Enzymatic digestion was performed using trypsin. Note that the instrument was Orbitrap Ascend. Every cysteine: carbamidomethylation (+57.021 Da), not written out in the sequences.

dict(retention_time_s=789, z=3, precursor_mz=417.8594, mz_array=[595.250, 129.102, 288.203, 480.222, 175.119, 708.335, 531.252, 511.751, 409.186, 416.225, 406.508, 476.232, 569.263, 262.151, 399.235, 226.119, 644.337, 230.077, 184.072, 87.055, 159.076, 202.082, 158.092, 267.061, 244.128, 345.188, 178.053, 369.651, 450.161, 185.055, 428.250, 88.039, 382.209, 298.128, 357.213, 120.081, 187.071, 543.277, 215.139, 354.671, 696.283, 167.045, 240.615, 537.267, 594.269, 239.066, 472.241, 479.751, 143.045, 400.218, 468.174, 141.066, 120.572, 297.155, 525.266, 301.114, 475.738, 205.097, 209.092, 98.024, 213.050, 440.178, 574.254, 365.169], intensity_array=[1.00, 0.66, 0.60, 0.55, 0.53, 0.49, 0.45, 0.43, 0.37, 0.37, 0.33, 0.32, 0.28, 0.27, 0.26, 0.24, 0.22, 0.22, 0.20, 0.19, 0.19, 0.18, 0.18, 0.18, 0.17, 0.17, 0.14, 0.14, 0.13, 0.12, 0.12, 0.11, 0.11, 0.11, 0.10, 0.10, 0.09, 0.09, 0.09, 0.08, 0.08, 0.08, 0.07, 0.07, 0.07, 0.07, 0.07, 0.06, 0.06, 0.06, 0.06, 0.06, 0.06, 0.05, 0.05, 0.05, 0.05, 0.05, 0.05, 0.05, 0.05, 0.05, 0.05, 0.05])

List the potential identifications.
NDADKIN[Deamidated]AM[Oxidation]SR (0.99)

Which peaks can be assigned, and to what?
| m/z | ion |
|---|---|
| 175.119 | y1+ |
| 262.151 | y2+ |
| 409.186 | y3+ |
| 205.097 | y3++ |
| 480.222 | y4+ |
| 240.615 | y4++ |
| 595.250 | y5+ |
| 298.128 | y5++ |
| 708.335 | y6+ |
| 354.671 | y6++ |
| 476.232 | y8++ |
| 511.751 | y9++ |
| 569.263 | y10++ |
| 230.077 | b2+ |
| 301.114 | b3+ |
| 158.092 | y1-NH3+ |
| 345.188 | y3-CH4SO+ |
| 416.225 | y4-CH4SO+ |
| 531.252 | y5-CH4SO+ |
| 644.337 | y6-CH4SO+ |
| 479.751 | y9-CH4SO++ |
| 537.267 | y10-CH4SO++ |
| 213.050 | b2-NH3+ |
| 87.055 | a1+ |
| 202.082 | a2+ |
| 159.076 | int. DA-CO |
| 187.071 | int. DA |
| 244.128 | int. DK |
| 357.213 | int. DKI |
| 428.250 | int. ADKI |
| 472.241 | int. DKIN[Deamidated] |
| 88.039 | imm D |

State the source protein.
Condensin complex subunit capg-1 (capg-1, G5EFJ4), residues 519 to 529.